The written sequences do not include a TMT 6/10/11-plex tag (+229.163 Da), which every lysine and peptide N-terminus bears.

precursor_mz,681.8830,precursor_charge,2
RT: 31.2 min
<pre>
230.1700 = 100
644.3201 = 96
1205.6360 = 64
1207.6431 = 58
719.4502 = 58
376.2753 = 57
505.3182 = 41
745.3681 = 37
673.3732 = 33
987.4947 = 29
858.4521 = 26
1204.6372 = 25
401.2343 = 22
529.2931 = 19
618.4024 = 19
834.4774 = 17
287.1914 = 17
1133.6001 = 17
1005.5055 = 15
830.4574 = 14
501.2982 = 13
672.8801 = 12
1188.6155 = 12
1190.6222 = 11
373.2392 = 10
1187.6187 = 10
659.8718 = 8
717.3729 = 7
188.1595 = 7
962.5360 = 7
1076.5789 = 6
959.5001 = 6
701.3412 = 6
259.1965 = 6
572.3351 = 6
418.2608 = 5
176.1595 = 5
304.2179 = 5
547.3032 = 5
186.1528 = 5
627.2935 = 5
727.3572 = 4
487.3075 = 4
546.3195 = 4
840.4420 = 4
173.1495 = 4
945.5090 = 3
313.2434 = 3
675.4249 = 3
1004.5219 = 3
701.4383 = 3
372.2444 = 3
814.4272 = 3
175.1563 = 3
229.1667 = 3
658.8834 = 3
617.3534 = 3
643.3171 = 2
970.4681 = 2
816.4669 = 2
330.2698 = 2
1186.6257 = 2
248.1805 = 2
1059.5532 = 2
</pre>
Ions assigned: 376.28 [y(1) +K]; 505.32 [y(2) +E]; 618.40 [y(3) +I]; 719.45 [y(4) +T]; 834.48 [y(5) +D]; 962.54 [y(6) +Q]; 1076.58 [y(7) +N]; 287.19 [b(1) +G]; 401.23 [b(2) +N]; 529.29 [b(3) +Q]; 644.32 [b(4) +D]; 745.37 [b(5) +T]; 858.45 [b(6) +I]; 987.49 [b(7) +E]; 487.31 [y(2)-H2O]; 701.44 [y(4)-H2O]; 816.47 [y(5)-H2O]; 945.51 [y(6)-NH3]; 1059.55 [y(7)-NH3]; 627.29 [b(4)-NH3]; 727.36 [b(5)-H2O]; 840.44 [b(6)-H2O]; 970.47 [b(7)-NH3]; 259.20 [a(1)]; 373.24 [a(2)]; 501.30 [a(3)]; 717.37 [a(5)]; 830.46 [a(6)]; 959.50 [a(7)]; 672.88 [precursor-H2O++]; 673.37 [precursor-NH3++]; 230.17 [cleaved tag]
Putative peptide: GNQDTIEK [99%]
PTMs: only the fixed ones
Molecular formula: C52[13C]8H101N13[15N]2O20
Calculated monoisotopic mass: 1361.7556 Da
Intensity explained: 69%
Bond coverage: 7 of 7
From protein: Malate dehydrogenase, mitochondrial (Mdh2, Q9VEB1)
Position in protein: 218-225

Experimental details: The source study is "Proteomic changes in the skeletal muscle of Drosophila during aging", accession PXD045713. Species: Drosophila melanogaster. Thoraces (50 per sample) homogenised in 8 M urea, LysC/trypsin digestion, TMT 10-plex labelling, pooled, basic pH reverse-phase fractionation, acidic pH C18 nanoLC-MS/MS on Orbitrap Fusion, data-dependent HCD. Enzyme used for proteolysis: trypsin. Run on Orbitrap Fusion, fragmented with HCD.